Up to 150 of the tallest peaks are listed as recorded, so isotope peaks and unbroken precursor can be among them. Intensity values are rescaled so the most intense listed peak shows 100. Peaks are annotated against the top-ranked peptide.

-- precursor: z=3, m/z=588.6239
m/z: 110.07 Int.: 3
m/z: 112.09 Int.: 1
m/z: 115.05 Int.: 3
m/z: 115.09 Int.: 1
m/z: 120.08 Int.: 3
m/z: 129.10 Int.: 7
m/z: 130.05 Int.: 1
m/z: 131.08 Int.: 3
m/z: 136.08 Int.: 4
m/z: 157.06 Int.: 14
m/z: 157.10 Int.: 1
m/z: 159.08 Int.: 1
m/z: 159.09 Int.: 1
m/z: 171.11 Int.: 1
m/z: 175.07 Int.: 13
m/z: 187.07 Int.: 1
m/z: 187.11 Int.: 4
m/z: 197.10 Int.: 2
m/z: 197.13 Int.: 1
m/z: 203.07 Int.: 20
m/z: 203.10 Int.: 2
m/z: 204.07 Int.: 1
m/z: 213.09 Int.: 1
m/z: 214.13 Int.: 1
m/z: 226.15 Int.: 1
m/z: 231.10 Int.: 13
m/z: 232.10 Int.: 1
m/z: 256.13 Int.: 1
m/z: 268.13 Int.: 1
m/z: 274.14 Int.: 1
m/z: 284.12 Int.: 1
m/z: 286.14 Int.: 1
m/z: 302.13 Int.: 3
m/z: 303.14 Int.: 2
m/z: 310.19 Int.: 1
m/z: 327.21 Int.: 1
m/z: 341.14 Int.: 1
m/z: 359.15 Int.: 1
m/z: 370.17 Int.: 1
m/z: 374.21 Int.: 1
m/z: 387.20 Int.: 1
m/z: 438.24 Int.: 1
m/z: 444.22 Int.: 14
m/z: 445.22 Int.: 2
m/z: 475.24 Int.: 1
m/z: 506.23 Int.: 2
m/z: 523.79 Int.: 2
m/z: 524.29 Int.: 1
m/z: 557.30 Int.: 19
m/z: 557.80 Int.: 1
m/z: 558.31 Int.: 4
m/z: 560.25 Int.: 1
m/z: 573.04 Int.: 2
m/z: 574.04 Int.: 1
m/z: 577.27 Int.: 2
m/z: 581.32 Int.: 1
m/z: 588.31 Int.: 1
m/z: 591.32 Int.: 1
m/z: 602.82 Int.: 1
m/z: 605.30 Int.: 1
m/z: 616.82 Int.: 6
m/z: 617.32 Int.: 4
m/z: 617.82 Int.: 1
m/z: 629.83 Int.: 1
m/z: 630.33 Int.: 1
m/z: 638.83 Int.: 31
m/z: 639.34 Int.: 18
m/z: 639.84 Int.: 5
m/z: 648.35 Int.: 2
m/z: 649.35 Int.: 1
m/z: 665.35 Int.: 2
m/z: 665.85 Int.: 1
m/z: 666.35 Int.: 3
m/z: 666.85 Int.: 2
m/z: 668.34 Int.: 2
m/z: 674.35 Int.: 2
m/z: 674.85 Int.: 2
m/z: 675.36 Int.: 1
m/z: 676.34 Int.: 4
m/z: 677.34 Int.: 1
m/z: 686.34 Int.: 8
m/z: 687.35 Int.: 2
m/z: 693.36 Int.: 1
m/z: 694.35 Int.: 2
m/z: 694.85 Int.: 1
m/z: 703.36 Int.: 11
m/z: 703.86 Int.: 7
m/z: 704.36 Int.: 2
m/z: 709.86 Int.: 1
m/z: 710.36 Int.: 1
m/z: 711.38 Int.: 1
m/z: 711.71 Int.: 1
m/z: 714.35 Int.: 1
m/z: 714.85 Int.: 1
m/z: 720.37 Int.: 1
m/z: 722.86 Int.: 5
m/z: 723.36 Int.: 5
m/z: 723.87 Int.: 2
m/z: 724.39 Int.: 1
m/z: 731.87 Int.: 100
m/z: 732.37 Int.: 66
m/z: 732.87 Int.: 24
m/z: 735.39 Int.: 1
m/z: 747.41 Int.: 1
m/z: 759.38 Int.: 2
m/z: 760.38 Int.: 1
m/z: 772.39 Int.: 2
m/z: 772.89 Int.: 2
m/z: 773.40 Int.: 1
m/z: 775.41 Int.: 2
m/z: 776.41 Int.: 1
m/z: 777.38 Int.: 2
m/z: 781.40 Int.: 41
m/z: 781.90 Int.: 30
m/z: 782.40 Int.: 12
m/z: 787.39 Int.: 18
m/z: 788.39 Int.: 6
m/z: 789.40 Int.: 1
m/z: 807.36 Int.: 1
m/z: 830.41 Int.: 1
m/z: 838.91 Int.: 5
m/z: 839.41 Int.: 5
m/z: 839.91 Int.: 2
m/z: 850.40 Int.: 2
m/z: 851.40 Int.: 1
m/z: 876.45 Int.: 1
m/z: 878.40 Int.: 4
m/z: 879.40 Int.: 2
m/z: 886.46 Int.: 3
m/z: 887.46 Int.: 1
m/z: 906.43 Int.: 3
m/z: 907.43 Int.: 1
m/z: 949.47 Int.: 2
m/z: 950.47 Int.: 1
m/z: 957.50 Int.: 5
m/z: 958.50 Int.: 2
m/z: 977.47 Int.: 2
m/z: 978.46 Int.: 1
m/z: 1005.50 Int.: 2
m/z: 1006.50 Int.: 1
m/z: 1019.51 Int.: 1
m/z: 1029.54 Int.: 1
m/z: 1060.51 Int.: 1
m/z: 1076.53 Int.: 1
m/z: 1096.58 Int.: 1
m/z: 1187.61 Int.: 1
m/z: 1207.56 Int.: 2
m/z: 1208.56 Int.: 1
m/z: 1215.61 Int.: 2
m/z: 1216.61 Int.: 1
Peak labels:
y(13)²⁺: 731.87
y(13)²⁺ isotope: 732.37
y(14)²⁺: 781.40
y(11)²⁺: 638.83
y(14)²⁺ isotope: 781.90
y(13)²⁺ 2nd isotope: 732.87
b(2): 203.07
y(5): 557.30
y(11)²⁺ isotope: 639.34
y(7): 787.39
y(4): 444.22
y(2): 231.10
a(2): 175.07
y(14)²⁺ 2nd isotope: 782.40
y(12)²⁺: 703.36
y(6): 686.34
internal VG-CO: 129.10
y(12)²⁺ isotope: 703.86
y(7) isotope: 788.39
y(13)-H2O²⁺: 722.86
y(9): 957.50
y(15)²⁺ isotope: 839.41
y(15)²⁺: 838.91
y(11)²⁺ 2nd isotope: 639.84
y(13)-H2O²⁺ isotope: 723.36
immonium Y: 136.08
b(8): 878.40
y(5) isotope: 558.31
b(3): 302.13
y(8): 886.46
y(4) isotope: 445.22
y(12)²⁺ 2nd isotope: 704.36
y(13)-H2O²⁺ 2nd isotope: 723.87
y(6) isotope: 687.35
internal GEYR: 506.23
b(9): 977.47
y(15)²⁺ 2nd isotope: 839.91
y(9) isotope: 958.50
y(12)-H2O²⁺: 694.35
b(11): 1207.56
y(14)-NH3²⁺: 772.89
a(9): 949.47
y(6)-H2O: 668.34
b(8) isotope: 879.40
y(14)-H2O²⁺: 772.39
a(8): 850.40
internal GE: 187.07
internal RAV: 327.21
internal VG: 157.10
b(7): 807.36
y(11)-H2O²⁺: 629.83
y(12)-H2O²⁺ isotope: 694.85
internal GR: 214.13
y(3)-NH3: 370.17
y(11)-H2O²⁺ isotope: 630.33
b(2) isotope: 204.07
y(8) isotope: 887.46
b(3)-H2O: 284.12
b(11) isotope: 1208.56
y(2)-H2O: 213.09
b(4): 359.15
y(2) isotope: 232.10
y(14)-NH3²⁺ isotope: 773.40
a(9) isotope: 950.47
y(7) 2nd isotope: 789.40
b(9) isotope: 978.46
b(4)-H2O: 341.14
a(3): 274.14
internal AV: 171.11
immonium R-NH3: 112.09
y(10)-NH3: 1096.58
internal VGE-H2O: 268.13
internal VGE: 286.14
internal GE-CO: 159.08
y(3): 387.20
b(10)-H2O: 1060.51
a(8) isotope: 851.40
Best candidate: SDVGEYRAVTELGRPD
Match probability: 99%
Other contenders: nothing close
Modifications: none | Molecular formula: C74H118N22O28 | Calculated mass: 1762.8486 Da | Error: +0.7 ppm | Protein: HLA class II histocompatibility antigen, DR beta 5 chain (HLA-DRB5, Q30154) | Neutral mass: 1762.850 Da

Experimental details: The biological material was derived from Homo sapiens. Recorded for this sample: material: tumor tissue; clinical group: clear cell renal cell carcinoma; extract: HLA class II peptides (Tü39 and L243 immunoprecipitation). Protease digestion: not performed. Instrument = LTQ Orbitrap; fragmentation = HCD.